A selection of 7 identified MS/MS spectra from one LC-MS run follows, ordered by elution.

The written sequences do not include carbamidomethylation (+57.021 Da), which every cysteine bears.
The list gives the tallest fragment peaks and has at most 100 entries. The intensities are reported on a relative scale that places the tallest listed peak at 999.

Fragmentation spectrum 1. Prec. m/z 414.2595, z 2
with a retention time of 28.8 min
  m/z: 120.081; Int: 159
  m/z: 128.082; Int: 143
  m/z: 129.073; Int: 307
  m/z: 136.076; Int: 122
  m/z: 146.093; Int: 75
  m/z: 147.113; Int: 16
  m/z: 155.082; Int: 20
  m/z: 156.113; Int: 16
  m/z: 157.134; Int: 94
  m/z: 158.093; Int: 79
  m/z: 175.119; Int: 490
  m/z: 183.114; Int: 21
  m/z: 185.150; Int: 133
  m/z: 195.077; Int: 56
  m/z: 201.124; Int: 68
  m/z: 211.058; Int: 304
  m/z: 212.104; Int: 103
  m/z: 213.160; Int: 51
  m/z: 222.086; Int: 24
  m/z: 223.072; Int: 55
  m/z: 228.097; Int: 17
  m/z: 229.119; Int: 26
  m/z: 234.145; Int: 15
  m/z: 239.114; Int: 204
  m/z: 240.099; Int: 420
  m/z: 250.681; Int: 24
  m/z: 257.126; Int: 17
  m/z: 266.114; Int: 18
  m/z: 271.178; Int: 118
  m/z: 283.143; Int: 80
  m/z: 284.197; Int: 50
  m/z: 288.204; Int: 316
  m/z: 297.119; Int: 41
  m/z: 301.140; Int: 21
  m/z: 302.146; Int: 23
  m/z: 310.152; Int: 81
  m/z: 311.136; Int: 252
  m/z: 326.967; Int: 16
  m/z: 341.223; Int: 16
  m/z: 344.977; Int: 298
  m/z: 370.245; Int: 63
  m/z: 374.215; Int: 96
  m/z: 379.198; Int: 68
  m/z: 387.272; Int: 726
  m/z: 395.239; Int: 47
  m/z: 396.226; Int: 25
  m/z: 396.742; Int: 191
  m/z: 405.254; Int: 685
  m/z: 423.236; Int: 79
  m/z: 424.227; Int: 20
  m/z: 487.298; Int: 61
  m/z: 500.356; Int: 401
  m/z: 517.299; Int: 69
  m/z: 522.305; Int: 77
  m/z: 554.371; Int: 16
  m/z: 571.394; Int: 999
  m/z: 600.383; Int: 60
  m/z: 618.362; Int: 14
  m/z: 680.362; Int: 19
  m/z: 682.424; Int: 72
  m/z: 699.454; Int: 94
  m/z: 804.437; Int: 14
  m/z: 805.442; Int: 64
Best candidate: QQAIVLR (confident)
Peaks accounted for:
- y5, 571.39
- y3, 387.27
- parent-H2O++, 405.25
- y1, 175.12
- b2-NH3, 240.10
- y4, 500.36
- y2, 288.20
- b3-NH3, 311.14
- b2-H2O, 239.11
- y2-NH3, 271.18
- y6, 699.45
- b3-H2O, 310.15
- y1-NH3, 158.09
- b4-H2O, 423.24
- b5-H2O, 522.31
- y6-NH3, 682.42
- y3-NH3, 370.25
- IV internal, 213.16
- AIV internal, 284.20
- y4++, 250.68
- b2, 257.13
- y5-NH3, 554.37

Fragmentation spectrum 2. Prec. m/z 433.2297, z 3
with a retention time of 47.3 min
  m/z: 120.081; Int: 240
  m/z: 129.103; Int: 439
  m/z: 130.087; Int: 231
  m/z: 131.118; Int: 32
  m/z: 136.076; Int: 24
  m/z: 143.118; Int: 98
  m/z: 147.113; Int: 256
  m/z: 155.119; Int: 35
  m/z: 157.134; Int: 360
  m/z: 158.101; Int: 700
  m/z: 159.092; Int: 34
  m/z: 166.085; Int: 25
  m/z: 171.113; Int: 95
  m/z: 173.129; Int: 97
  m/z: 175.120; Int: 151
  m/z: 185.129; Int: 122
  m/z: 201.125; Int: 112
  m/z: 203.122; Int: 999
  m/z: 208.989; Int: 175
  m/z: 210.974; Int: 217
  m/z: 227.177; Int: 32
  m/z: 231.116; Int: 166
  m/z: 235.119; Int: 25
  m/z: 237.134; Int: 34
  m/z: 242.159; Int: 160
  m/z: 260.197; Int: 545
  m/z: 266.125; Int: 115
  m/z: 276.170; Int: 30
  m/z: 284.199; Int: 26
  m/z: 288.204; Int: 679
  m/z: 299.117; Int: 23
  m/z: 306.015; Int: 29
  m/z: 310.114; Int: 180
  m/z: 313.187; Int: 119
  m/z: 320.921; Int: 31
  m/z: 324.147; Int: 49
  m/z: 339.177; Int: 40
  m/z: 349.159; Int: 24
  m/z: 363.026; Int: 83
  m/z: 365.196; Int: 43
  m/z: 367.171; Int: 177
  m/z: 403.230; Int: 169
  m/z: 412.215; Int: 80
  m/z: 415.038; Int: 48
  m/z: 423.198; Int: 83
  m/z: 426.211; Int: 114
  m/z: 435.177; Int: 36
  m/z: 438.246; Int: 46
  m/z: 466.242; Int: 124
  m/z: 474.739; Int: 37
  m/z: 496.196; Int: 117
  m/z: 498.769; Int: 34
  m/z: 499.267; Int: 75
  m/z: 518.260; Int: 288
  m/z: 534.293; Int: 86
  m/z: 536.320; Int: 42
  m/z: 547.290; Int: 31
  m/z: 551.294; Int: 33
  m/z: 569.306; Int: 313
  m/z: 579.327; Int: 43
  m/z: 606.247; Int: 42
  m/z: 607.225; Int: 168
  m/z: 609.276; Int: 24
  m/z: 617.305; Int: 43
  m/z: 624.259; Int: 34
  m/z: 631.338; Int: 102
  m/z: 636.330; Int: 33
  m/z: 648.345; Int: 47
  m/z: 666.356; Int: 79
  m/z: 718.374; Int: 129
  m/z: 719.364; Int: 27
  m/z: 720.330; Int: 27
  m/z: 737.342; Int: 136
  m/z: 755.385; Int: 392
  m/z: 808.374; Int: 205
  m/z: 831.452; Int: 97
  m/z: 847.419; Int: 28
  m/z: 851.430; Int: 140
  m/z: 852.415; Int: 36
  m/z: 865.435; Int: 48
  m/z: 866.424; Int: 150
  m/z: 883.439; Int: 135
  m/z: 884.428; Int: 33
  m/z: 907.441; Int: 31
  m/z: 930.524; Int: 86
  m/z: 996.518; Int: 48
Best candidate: MVALQWHGDLK (confident)
Peaks accounted for:
- a2, 203.12
- y2, 260.20
- y1-H2O, 129.10
- y6, 755.39
- y5, 569.31
- y1, 147.11
- y1-NH3, 130.09
- HGD internal, 310.11
- b2, 231.12
- b7, 866.42
- y7, 883.44
- ALQ internal, 313.19
- WHGD internal, 496.20
- y9++, 534.29
- HGDL internal, 423.20
- ALQW internal, 499.27
- y7-H2O, 865.44
- y8, 996.52
- immonium W, 159.09
- y8++, 498.77
- y5-H2O, 551.29
- VAL internal, 284.20
Probably mixed in: TGAHVLSLDDLR (3+, m/z 432.90): y1 175.12, y2 288.20, b4 367.17, y3 403.23, b5 466.24, y4 518.26, b6 579.33, y5 631.34, b7 666.36, y6 718.37, y8 930.52

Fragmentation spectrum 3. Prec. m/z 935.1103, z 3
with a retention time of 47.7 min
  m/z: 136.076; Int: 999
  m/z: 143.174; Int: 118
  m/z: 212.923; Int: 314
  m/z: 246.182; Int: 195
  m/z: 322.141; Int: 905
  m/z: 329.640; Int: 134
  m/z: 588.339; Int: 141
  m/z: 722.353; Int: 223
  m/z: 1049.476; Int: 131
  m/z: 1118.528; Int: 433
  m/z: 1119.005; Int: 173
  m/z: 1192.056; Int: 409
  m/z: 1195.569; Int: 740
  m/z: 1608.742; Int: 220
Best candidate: TGYVFCNGEDRVPIPNDGSHLNDVK (probable)
Peaks accounted for:
- immonium Y, 136.08
- b3, 322.14
- y11, 1195.57
- y20++, 1118.53
- y21++, 1192.06
- b14, 1608.74
- y2, 246.18
- y5, 588.34

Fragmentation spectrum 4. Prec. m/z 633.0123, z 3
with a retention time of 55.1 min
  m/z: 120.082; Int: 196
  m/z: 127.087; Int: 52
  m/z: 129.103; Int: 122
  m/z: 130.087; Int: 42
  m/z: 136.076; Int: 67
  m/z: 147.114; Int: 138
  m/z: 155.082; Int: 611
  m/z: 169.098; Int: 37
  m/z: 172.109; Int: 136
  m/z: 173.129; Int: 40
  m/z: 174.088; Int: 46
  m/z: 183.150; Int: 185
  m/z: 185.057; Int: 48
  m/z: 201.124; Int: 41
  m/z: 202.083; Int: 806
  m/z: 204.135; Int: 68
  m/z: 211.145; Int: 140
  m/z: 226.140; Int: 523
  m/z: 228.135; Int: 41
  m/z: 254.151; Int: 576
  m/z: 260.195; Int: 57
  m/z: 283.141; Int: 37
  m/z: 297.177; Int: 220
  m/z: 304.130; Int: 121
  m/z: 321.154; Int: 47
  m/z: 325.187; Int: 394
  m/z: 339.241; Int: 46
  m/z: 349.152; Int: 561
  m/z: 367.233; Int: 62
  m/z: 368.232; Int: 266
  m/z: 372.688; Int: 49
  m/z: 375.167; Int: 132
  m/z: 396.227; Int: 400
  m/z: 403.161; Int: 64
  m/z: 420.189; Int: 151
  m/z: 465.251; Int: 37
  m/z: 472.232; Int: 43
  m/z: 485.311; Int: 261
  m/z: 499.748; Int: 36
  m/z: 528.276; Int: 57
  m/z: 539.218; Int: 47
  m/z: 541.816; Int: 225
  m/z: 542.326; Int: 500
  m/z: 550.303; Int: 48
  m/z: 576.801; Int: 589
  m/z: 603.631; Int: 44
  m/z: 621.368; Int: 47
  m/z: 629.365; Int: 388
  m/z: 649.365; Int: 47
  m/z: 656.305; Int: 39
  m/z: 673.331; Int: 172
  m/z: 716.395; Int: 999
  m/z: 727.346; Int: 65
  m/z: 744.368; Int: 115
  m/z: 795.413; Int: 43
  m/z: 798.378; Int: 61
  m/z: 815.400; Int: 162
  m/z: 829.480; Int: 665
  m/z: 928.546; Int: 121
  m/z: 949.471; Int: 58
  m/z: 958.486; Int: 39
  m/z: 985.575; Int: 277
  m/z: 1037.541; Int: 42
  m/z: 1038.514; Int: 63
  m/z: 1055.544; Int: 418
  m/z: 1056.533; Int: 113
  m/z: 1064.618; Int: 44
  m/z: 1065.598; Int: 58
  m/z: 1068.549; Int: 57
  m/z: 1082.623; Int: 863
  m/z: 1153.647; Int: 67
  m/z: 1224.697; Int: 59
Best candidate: SNFAPGVAAPGVLSSGPQLK (confident)
Peaks accounted for:
- y7, 716.40
- y11, 1082.62
- b2, 202.08
- y8, 829.48
- PG internal, 155.08
- PGV internal, 254.15
- b3, 349.15
- y5, 542.33
- GPQL internal, 396.23
- APGV internal, 325.19
- y6, 629.37
- y10, 985.58
- y4, 485.31
- y11++, 541.82
- immonium F, 120.08
- b7, 673.33
- b9, 815.40
- b4, 420.19
- y1, 147.11
- y1-H2O, 129.10
- y9, 928.55
- b8, 744.37
- y12, 1153.65
- b8-NH3, 727.35
- b4-NH3, 403.16
- PGVL internal, 367.23
- b9-NH3, 798.38
- y13, 1224.70
- y11-NH3, 1065.60
- b12, 1068.55
- y2, 260.20
- PG-CO internal, 127.09
- b2-NH3, 185.06
- a3, 321.15
- a2, 174.09
- y11-H2O, 1064.62
- y1-NH3, 130.09
- GVA internal, 228.14
- LS internal, 201.12
- LS-CO internal, 173.13
- b7-NH3, 656.31
- AP internal, 169.10
- GPQ internal, 283.14

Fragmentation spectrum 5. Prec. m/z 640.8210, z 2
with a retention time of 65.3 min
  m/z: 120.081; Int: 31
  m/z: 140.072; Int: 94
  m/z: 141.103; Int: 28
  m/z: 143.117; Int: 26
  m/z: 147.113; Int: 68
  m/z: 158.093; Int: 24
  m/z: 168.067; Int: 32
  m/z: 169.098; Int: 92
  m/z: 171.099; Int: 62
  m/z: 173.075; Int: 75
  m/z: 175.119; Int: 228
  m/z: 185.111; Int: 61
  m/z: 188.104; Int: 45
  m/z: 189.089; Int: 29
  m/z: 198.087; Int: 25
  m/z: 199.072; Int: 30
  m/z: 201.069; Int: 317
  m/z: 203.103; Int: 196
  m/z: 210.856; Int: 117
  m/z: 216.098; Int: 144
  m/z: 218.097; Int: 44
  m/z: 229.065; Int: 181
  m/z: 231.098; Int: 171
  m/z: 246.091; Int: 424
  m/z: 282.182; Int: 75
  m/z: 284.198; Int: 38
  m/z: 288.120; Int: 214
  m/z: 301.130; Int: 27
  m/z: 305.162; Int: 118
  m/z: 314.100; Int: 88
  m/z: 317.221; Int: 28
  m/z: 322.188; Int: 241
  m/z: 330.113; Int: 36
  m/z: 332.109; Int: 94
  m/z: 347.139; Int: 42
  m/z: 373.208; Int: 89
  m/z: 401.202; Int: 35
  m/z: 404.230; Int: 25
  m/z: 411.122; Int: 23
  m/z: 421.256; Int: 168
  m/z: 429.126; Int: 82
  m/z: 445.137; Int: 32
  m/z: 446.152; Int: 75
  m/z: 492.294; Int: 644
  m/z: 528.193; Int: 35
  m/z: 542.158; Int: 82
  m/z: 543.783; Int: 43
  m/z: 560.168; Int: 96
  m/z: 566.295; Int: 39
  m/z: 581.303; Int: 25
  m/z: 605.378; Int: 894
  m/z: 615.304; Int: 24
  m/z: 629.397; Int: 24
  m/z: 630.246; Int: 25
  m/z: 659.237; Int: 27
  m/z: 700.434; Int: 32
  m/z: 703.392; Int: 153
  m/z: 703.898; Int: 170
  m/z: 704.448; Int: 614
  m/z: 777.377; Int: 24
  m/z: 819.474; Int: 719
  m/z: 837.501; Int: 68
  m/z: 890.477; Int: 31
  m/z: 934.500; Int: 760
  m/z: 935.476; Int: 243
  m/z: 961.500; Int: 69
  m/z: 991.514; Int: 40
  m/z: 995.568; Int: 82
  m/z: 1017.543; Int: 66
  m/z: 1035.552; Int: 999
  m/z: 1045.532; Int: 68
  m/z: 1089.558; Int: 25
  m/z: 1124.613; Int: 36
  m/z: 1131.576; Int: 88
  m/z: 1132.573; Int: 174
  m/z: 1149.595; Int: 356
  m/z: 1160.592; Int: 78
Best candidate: MNTDDVLAVFR (confident)
Peaks accounted for:
- y9, 1035.55
- y5, 605.38
- y8, 934.50
- y7, 819.47
- y4, 492.29
- y6, 704.45
- b2, 246.09
- y10, 1149.60
- y2, 322.19
- y1, 175.12
- b2-NH3, 229.07
- y10-NH3, 1132.57
- y3, 421.26
- NT internal, 216.10
- y2-NH3, 305.16
- b5-NH3, 560.17
- TDD internal, 332.11
- y10-H2O, 1131.58
- TDD-H2O internal, 314.10
- NTDD internal, 446.15
- y9-H2O, 1017.54
- NT-CO internal, 188.10
- a2, 218.10
- b3, 347.14
- y10-H2O++, 566.30
- VLA internal, 284.20
- b3-NH3, 330.11
- b4-NH3, 445.14
- immonium F, 120.08
- b6-NH3, 659.24
- y3-NH3, 404.23
- NT-H2O internal, 198.09
- y1-NH3, 158.09
Probably mixed in: TEGIIPALESAHAIAQAVK (3+, m/z 640.36): y1 147.11, b2 231.10, b3 288.12, y3 317.22, b4 401.20, y6 629.40, y7 700.43, y8 837.50, y10 995.57, y11 1124.61

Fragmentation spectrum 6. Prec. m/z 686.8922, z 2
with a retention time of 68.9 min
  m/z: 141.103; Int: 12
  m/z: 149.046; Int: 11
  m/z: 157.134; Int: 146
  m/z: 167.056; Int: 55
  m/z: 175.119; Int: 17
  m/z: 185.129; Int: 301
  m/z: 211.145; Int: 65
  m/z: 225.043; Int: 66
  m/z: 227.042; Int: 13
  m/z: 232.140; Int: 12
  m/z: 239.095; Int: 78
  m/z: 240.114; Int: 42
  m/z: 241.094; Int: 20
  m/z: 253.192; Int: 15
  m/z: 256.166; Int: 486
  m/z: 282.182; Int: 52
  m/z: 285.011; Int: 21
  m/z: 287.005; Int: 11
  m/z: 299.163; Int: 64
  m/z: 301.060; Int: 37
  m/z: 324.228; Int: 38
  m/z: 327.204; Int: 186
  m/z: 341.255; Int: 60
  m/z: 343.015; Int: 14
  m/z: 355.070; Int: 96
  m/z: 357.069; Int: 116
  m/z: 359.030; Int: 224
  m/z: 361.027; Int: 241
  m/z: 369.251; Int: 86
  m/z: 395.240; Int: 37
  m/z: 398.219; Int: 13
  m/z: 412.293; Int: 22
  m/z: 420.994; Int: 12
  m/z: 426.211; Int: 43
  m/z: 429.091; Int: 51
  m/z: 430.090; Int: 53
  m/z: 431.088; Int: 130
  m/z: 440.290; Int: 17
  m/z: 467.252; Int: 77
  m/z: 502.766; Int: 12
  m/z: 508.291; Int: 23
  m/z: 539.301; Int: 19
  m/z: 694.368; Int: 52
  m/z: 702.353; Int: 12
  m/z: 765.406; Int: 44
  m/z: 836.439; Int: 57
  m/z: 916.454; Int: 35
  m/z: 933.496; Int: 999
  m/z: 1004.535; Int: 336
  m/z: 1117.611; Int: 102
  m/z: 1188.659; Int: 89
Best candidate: ALALAPAAWIYGR (confident)
Peaks accounted for:
- y8, 933.50
- b3, 256.17
- y9, 1004.54
- b2, 185.13
- a2, 157.13
- y10, 1117.61
- y11, 1188.66
- b4, 369.25
- y8++, 467.25
- a4, 341.26
- y7, 836.44
- y5, 694.37
- LAP internal, 282.18
- y6, 765.41
- y4, 508.29
- a5, 412.29
- PAAWI internal, 539.30
- y1, 175.12
- b5, 440.29
- y2, 232.14
- y9++, 502.77

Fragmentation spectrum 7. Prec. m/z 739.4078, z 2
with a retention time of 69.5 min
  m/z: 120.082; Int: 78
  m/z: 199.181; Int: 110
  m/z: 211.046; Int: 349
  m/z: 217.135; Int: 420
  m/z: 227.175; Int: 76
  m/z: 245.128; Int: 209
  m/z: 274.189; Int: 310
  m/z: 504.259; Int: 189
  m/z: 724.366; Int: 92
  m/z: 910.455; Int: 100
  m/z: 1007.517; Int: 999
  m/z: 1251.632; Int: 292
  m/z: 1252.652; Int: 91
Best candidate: LLPFPSVTFSDVR (probable)
Peaks accounted for:
- y9, 1007.52
- PF-CO internal, 217.14
- y2, 274.19
- y11, 1251.63
- PF internal, 245.13
- y9++, 504.26
- a2, 199.18
- y8, 910.46
- y6, 724.37
- immonium F, 120.08
- b2, 227.18

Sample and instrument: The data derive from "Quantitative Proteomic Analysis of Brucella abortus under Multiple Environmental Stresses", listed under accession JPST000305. The origin of the sample is Brucella abortus. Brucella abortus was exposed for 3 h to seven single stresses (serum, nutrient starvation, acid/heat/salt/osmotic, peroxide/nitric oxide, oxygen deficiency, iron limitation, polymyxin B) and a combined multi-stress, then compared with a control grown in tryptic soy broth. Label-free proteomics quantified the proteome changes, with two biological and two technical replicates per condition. Conditions of this sample: strain: 104-M; material: cells. Proteolytic enzyme: trypsin. Instrument: Q Exactive.